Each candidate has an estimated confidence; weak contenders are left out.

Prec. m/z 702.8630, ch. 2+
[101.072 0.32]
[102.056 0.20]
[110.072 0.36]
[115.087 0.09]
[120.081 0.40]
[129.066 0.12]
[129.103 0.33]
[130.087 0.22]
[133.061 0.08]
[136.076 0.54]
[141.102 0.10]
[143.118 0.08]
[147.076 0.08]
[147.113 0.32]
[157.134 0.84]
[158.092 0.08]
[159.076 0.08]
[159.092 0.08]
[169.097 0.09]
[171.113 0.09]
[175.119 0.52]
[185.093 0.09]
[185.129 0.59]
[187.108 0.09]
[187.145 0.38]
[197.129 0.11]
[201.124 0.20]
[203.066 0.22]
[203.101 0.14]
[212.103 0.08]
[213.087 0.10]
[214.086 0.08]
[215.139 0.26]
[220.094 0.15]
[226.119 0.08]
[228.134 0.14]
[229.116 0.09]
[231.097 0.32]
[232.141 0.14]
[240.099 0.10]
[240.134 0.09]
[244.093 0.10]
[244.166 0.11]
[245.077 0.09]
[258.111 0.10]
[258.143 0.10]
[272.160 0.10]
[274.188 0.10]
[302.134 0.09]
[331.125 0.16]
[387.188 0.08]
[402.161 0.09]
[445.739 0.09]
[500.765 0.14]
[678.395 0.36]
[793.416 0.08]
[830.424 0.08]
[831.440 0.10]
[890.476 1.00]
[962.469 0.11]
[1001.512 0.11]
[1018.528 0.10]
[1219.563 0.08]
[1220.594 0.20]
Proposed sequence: ALSDQPDGSFIVR
Confidence: confident
Mods: none
Explained intensity: 51%
Bond coverage: 8 of 12
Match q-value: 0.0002
Taxon: Caenorhabditis elegans
Measured neutral mass: 1403.711 Da
Identified fragments: y1 = 175.119, y2 = 274.188, y6 = 678.395, y7 = 793.416, y8 = 890.476, y8²⁺ = 445.739, y9 = 1018.528, y11 = 1220.594, b2 = 185.129, b3 = 272.160, b4 = 387.188, y1-NH3 = 158.092, y9-NH3 = 1001.512, y9-H2O²⁺ = 500.765, a2 = 157.134, a3 = 244.166, internal-PD-CO = 185.093, internal-LS = 201.124, internal-SD = 203.066, internal-PD = 213.087, internal-QP = 226.119, internal-DQ = 244.093, internal-SDQ = 331.125, Q immonium = 101.072, F immonium = 120.081

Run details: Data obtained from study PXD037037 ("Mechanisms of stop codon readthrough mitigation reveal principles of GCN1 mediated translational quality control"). Species in the dataset: Caenorhabditis elegans and Homo sapiens. Digest: trypsin. MS/MS on Q Exactive HF, fragmentation by HCD.